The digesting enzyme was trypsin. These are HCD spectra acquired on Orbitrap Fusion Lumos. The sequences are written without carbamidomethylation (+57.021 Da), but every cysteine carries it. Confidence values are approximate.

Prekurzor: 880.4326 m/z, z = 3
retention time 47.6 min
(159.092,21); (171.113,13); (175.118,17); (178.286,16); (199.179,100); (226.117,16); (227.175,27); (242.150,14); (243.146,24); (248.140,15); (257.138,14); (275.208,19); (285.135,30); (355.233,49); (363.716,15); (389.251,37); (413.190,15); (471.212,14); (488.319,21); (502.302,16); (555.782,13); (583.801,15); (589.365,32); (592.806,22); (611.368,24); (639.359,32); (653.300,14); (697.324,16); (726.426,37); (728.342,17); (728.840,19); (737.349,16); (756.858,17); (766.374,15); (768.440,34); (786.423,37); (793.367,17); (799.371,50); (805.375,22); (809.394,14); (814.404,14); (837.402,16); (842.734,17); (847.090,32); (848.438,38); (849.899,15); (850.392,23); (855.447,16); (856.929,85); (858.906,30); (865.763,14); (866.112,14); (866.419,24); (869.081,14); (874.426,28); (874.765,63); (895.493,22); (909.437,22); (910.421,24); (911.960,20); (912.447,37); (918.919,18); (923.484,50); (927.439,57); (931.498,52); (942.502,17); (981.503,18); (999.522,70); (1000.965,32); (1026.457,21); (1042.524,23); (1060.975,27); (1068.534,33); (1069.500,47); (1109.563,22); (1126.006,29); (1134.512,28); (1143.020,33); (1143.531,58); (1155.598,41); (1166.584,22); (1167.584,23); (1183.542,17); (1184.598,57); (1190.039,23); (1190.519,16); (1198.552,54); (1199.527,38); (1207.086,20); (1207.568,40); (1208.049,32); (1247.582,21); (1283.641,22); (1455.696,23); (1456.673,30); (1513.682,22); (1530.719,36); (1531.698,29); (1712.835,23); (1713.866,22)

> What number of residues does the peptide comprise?
Peptide length = 23 residues.

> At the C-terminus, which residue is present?
That is lysine (K).

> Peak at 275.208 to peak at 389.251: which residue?
gap=114.043; residue=asparagine (N); residue mass=114.043

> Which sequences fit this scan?
LIQFHFHWGSSDGQGSEHTVNKK [high]

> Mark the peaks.
W immonium (159.09), a2 (199.18), b2 (227.18), int IQ (242.15), int NK (243.15), int FH-CO (257.14), y2 (275.21), int FH (285.14), b3 (355.23), y6 2+ (363.72), y3 (389.25), int QFH (413.19), int FHW (471.21), y4 (488.32), b4 (502.30), y10-NH3 2+ (555.78), b9 2+ (583.80), y5 (589.37), y11 2+ (592.81), a5 (611.37), b5 (639.36), y6 (726.43), b12 2+ (728.34), y14-NH3 2+ (728.84), y14 2+ (737.35), b13 2+ (756.86), b6 (786.42), y22 3+ (842.73), y16-H2O 2+ (849.90), y16-NH3 2+ (850.39), y16 2+ (858.91), precursor-H2O 3+ (874.43), precursor-NH3 3+ (874.77), a7 (895.49), y17-NH3 2+ (918.92), b7 (923.48), y17 2+ (927.44), y8 (942.50), y9-H2O (981.50), y9 (999.52), y18 2+ (1000.97), y19-NH3 2+ (1060.98), y19 2+ (1069.50), b8 (1109.56), b20 2+ (1126.01), y20-NH3 2+ (1134.51), y20 2+ (1143.02), y20 2+ 13C (1143.53), b9 (1166.58), y11-NH3 (1167.58), y11 (1184.60), y21-NH3 2+ (1198.55), b12 (1455.70), y14-NH3 (1456.67), y15-NH3 (1513.68), y15 (1530.72)